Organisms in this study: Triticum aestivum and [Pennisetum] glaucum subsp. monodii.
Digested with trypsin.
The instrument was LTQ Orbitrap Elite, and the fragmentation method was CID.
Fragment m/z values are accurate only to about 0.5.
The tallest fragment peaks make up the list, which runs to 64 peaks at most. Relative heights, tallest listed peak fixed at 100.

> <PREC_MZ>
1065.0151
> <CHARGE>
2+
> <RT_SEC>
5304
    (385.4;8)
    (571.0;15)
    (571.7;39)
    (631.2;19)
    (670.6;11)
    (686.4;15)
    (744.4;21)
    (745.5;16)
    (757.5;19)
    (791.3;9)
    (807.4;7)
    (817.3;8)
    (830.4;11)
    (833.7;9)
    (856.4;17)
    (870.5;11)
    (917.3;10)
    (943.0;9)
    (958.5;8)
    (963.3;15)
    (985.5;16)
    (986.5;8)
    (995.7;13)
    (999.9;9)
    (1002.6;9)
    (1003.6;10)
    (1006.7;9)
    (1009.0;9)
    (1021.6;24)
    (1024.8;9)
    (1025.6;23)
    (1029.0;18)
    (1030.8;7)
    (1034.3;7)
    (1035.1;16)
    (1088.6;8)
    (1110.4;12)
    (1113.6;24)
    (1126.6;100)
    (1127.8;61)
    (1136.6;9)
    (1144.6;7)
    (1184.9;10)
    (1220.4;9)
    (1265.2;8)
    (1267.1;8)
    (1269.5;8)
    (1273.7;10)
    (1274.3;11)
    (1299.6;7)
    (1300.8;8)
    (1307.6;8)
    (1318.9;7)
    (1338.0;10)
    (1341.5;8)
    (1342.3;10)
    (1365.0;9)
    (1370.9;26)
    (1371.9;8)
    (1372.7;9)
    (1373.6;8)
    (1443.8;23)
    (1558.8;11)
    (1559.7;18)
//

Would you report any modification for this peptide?
The answer is no.

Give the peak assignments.
* 571.7 = y5
* 686.4 = y6
* 757.5 = y7
* 856.4 = y8
* 985.5 = y9
* 1113.6 = y11
* 1299.6 = y13
* 1370.9 = y14
* 1021.6 = y20 2+
* 830.4 = b8
* 1144.6 = b12
* 1273.7 = b13
* 1372.7 = b14
* 1443.8 = b15
* 1558.8 = b16
* 1126.6 = b12-H2O
* 986.5 = y9 13C
* 1371.9 = y14 13C
* 1373.6 = b14 13C

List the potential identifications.
STAELAWADAGAEVADPEVAR 99%

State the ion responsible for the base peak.
Peak m/z 1126.6 -> b12-H2O: the first 12 residues (STAELAWADAGA), charge 1+ after loss of water.